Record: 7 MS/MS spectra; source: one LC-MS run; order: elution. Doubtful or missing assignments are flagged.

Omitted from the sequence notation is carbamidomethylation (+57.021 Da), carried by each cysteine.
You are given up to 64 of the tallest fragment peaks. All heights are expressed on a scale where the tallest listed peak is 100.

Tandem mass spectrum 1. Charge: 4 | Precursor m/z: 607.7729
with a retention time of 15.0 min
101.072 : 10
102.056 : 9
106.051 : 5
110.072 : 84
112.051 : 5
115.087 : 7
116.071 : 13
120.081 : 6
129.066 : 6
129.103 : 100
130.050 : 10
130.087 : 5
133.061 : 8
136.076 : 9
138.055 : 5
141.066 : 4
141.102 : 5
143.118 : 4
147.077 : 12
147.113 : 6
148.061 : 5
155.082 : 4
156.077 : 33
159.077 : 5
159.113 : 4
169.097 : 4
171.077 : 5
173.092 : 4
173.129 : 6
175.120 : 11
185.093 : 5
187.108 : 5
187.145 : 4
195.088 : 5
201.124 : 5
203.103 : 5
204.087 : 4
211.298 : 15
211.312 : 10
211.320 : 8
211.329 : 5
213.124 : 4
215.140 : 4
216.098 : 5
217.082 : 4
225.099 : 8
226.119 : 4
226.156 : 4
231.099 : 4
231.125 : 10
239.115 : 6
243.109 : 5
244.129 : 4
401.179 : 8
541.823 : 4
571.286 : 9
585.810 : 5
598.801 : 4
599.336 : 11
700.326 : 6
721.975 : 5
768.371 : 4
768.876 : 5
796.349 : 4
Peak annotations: 156.077 y1 +H, 243.109 y2 +S, 401.179 y4 +TG, 571.286 y6 +AV, 700.326 y7 +E, 796.349 b14^2+, 225.099 y2-H2O, 102.056 imm E, 110.072 imm H, 120.081 imm F
Assignment: KHTDKDGHHDASFDHEAVTGSH
Confidence: probable
Bonds covered: 6 of 21

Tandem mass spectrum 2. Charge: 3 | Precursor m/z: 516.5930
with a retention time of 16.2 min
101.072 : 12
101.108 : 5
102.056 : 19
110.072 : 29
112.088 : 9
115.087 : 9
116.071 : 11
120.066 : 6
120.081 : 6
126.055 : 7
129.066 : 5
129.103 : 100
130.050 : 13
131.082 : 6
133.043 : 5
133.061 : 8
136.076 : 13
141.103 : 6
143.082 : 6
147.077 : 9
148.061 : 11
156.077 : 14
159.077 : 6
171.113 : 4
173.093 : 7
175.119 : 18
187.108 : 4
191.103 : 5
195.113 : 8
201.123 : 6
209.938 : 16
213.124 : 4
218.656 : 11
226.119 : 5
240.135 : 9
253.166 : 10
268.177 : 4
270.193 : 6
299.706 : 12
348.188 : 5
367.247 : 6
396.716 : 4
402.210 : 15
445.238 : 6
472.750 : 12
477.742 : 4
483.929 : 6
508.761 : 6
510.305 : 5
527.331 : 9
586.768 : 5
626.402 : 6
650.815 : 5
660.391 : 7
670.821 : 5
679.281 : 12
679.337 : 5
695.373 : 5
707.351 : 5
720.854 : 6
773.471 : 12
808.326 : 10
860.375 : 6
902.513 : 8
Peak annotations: 191.103 y2 +TA, 679.281 y6, 808.326 y7 +E, 527.331 b4, 626.402 b5 +V, 679.337 b11^2+, 173.093 y2-H2O, 268.177 b2-NH3, 510.305 b4-NH3, 670.821 b11-NH3^2+, 720.854 b12-H2O^2+, 101.108 a1, 102.056 imm E, 112.088 imm R-NH3, 133.043 imm C(cam)
Assignment: KRIEVNECRDGTA
Confidence: probable
Bonds covered: 5 of 12

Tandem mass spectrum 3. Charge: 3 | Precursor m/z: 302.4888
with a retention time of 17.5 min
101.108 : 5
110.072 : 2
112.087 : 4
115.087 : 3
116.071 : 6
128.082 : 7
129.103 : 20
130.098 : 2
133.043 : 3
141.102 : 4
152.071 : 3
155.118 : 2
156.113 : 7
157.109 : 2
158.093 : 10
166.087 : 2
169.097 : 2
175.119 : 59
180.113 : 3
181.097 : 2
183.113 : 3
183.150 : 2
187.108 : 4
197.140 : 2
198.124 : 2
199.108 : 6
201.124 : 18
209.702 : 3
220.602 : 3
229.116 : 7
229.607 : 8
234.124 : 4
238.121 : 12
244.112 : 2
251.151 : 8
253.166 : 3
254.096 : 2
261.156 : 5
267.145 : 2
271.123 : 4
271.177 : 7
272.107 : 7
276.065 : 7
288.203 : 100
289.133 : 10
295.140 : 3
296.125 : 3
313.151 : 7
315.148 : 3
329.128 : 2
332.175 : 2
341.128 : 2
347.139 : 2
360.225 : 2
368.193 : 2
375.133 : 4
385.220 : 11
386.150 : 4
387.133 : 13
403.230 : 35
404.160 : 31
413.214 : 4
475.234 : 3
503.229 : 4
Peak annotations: 175.119 y1 +R, 288.203 y2 +I, 403.230 y3 +D, 289.133 b2 +KC, 404.160 b3 +D, 503.229 b4 +V, 157.109 y1-H2O, 158.093 y1-NH3, 271.177 y2-NH3, 385.220 y3-H2O, 271.123 b2-H2O, 272.107 b2-NH3, 386.150 b3-H2O, 387.133 b3-NH3, 101.108 a1, 475.234 a4, 276.065 int(CD), 375.133 int(CDV), 112.087 imm R-NH3, 133.043 imm C(cam)
Assignment: KCDVDIR
Confidence: secure
Bonds covered: 5 of 6

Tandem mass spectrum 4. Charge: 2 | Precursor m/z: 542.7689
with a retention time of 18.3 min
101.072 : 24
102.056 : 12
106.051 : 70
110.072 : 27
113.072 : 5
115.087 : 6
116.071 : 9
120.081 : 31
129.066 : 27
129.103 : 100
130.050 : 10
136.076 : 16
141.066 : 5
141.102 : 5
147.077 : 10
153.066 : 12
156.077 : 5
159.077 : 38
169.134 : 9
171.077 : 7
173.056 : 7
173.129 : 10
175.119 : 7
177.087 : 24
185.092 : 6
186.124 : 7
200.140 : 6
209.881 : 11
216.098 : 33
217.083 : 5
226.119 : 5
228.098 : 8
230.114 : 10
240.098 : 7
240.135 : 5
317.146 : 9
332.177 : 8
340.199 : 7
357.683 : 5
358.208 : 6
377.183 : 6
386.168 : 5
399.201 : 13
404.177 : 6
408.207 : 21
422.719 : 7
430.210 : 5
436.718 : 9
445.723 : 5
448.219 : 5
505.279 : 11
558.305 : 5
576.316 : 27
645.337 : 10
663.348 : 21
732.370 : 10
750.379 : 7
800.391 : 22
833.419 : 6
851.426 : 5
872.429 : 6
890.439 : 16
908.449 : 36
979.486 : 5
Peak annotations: 106.051 y1 +S, 177.087 y2 +A, 200.140 b2 +KA, 358.208 b4 +GT, 505.279 b5 +F, 576.316 b6 +A, 663.348 b7 +S, 332.177 b7^2+, 750.379 b8 +S, 851.426 b9 +T, 908.449 b10 +G, 979.486 b11 +A, 159.077 y2-H2O, 216.098 y3-H2O, 317.146 y4-H2O, 404.177 y5-H2O, 240.135 b3-NH3, 340.199 b4-H2O, 558.305 b6-H2O, 645.337 b7-H2O, 732.370 b8-H2O, 833.419 b9-H2O, 890.439 b10-H2O, 445.723 b10-H2O^2+, 101.072 int(AG-CO), 129.066 int(AG), 230.114 int(AGT), 377.183 int(AGTF), 120.081 imm F
Assignment: KAGTFASSTGAS
Confidence: secure
Bonds covered: 9 of 11

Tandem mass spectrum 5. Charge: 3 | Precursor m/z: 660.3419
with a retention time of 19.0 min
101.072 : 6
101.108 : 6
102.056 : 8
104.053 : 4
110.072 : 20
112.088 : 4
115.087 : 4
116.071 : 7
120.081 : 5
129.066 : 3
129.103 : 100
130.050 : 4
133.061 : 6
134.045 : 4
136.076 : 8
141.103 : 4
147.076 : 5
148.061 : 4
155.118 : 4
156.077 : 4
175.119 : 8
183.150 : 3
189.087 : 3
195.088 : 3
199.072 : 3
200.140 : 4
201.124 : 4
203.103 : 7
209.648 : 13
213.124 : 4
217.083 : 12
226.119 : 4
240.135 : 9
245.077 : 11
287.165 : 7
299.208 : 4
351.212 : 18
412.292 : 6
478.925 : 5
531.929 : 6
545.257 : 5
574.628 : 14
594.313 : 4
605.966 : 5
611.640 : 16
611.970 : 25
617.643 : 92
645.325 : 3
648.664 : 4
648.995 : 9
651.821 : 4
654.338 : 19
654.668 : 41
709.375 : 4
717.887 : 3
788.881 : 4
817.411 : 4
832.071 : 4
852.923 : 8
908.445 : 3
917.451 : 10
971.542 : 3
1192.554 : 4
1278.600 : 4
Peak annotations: 351.212 y6^2+, 717.887 y12^2+, 574.628 y15^3+ +ATD, 617.643 y16^3+ +E, 545.257 b5, 1278.600 b11, 129.103 y1-H2O, 709.375 y12-NH3^2+, 817.411 y14-NH3^2+, 852.923 y15-NH3^2+, 917.451 y16-NH3^2+, 240.135 b2-H2O, 908.445 b16-NH3^2+, 101.108 a1, 654.338 prec-H2O^3+, 654.668 prec-NH3^3+, 102.056 imm E, 112.088 imm R-NH3, 136.076 imm Y
Assignment: KEATDELRGYDRAGNRK
Confidence: uncertain

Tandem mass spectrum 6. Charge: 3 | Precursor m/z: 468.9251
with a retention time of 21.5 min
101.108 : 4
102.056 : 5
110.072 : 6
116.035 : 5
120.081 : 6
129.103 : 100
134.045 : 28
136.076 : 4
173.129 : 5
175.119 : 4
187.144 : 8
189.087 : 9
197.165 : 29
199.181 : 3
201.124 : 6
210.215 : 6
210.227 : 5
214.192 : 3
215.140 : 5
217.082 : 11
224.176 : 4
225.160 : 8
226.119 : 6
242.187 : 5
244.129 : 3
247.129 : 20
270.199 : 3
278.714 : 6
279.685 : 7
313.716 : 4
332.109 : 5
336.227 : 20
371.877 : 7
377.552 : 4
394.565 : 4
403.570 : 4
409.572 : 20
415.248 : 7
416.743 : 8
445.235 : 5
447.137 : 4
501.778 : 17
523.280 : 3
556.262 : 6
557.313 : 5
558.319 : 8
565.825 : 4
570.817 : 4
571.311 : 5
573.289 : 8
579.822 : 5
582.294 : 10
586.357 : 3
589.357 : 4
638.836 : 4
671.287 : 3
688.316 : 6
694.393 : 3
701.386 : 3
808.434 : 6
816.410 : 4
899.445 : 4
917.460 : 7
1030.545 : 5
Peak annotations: 134.045 y1 +D, 247.129 y2 +L, 589.357 y5 +KTI, 416.743 y7^2+ +DK, 582.294 y10^2+ +SED, 638.836 y11^2+ +I, 242.187 b2 +KI, 573.289 b5 +SED, 688.316 b6 +D, 816.410 b7 +K, 523.280 b9^2+ +KT, 579.822 b10^2+ +I, 116.035 y1-H2O, 224.176 b2-H2O, 225.160 b2-NH3, 556.262 b5-NH3, 671.287 b6-NH3, 570.817 b10-H2O^2+, 571.311 b10-NH3^2+, 101.108 a1, 214.192 a2, 332.109 int(SED), 447.137 int(SEDD), 102.056 imm E
Assignment: KISEDDKKTILD
Confidence: secure
Bonds covered: 8 of 11

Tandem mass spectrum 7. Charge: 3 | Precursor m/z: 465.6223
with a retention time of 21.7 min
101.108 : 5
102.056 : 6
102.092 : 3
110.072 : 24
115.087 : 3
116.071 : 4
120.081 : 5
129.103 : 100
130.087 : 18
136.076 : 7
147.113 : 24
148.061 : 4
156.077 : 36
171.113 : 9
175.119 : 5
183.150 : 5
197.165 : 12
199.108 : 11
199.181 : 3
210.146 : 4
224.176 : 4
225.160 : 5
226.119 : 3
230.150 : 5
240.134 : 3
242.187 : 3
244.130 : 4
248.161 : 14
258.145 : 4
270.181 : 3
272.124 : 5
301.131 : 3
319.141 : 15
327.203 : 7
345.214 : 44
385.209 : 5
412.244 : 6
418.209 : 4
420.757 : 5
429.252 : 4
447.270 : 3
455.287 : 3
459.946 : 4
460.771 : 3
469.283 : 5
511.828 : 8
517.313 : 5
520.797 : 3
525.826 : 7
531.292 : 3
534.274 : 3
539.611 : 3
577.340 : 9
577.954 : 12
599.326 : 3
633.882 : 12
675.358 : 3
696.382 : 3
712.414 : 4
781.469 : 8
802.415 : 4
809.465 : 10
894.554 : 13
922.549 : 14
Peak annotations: 147.113 y1 +K, 248.161 y2 +T, 345.214 y3 +P, 520.797 y9^2+, 577.340 y10^2+ +I, 633.882 y11^2+ +L, 242.187 b2 +KL, 420.757 b7^2+, 469.283 b8^2+ +P, 525.826 b9^2+ +I, 129.103 y1-H2O, 130.087 y1-NH3, 230.150 y2-H2O, 116.071 y2-NH3^2+, 327.203 y3-H2O, 224.176 b2-H2O, 225.160 b2-NH3, 412.244 b7-NH3^2+, 460.771 b8-NH3^2+, 517.313 b9-NH3^2+, 101.108 a1, 459.946 prec-NH3^3+
Assignment: KLINRNTPIPTK
Confidence: secure
Bonds covered: 8 of 11

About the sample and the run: Organism of origin: Macrostomum lignano. Proteolysis was carried out with Lys-N. Data were collected with HCD fragmentation on Q Exactive.